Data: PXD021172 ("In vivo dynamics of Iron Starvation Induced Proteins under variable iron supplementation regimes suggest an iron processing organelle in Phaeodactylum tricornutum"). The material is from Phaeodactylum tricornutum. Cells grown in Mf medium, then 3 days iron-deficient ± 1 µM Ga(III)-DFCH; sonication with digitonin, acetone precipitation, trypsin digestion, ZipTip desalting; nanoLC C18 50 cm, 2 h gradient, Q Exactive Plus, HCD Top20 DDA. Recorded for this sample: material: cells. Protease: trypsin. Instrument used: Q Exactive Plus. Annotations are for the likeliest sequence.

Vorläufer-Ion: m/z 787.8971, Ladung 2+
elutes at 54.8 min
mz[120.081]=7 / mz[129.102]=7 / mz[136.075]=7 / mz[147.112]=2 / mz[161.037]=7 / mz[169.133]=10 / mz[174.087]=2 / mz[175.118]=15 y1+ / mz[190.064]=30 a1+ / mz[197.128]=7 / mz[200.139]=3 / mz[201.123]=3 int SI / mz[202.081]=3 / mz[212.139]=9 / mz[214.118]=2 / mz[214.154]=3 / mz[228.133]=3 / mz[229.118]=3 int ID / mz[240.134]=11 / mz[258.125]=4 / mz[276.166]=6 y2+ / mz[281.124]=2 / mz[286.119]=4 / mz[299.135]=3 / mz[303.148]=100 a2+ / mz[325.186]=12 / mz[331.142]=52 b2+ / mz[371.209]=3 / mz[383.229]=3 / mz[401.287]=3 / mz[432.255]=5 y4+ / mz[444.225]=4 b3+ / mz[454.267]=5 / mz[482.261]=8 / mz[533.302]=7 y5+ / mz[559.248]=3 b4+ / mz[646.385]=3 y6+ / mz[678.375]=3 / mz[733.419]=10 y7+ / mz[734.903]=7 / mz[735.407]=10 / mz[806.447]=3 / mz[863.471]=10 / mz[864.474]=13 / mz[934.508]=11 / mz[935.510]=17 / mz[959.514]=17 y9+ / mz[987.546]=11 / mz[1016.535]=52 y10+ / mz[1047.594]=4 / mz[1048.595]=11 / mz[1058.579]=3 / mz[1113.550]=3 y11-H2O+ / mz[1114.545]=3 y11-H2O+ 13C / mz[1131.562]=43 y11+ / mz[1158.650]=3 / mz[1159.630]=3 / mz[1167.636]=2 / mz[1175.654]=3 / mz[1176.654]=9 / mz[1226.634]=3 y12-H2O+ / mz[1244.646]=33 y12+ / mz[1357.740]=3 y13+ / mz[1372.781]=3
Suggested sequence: (+57.02)-C(+57.02)LIDGPESITGVTR (60%)